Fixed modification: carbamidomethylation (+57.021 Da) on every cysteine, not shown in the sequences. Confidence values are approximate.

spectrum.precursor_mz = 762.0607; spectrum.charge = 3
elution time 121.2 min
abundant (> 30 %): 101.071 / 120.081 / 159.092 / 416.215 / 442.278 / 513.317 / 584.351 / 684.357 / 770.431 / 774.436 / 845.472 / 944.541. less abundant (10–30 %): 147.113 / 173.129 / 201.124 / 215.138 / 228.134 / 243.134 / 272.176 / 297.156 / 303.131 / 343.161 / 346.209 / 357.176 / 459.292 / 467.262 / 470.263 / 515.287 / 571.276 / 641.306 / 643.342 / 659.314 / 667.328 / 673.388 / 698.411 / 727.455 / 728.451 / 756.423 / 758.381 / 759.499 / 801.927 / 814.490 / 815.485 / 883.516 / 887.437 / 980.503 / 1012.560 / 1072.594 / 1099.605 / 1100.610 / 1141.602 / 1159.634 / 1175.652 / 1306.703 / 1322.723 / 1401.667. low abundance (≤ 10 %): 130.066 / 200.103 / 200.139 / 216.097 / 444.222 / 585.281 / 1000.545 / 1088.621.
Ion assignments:
y4 442.278
y5 +A 513.317
y6 +A 584.351
y7 +W 770.431
y8 +I 883.516
y9 +E 1012.560
y10 +E 1141.602
b3 +SSQ 303.131
b4 +L 416.215
b5 +V 515.287
b6 +Q 643.342
b7 +L 756.423
b12 1401.667
immonium Q 101.071
immonium W 159.092
Best hit: SSQLVQLMQQEEIWAAPIGR (0.99)
Mods: none; Molecular formula: C100H162N28O31S; Monoisotopic mass: 2283.1682 Da; Explained intensity: 39%; Cleavages seen: 12 of 19; Measured neutral mass: 2283.160 Da; Order not fixed by the main ion series: S1-Q3, M8-Q10, P17-R20
Likely co-fragmented peptide: LENIDVPAQFSQVATDVLAQK, 3+, precursor 762.74. Ions: y1 147.113, b2 243.134, y3 346.209, b3 357.176, y4 459.292, b4 470.263, y6 673.388, b6 684.357, y7 774.436, y8 845.472, y9 944.541, b9 980.503, y11 1159.634, y12 1306.703

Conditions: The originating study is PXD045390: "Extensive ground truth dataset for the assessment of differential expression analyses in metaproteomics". Protein digestion was performed with trypsin. Instrument: Orbitrap Exploris 480 (fragmentation by HCD).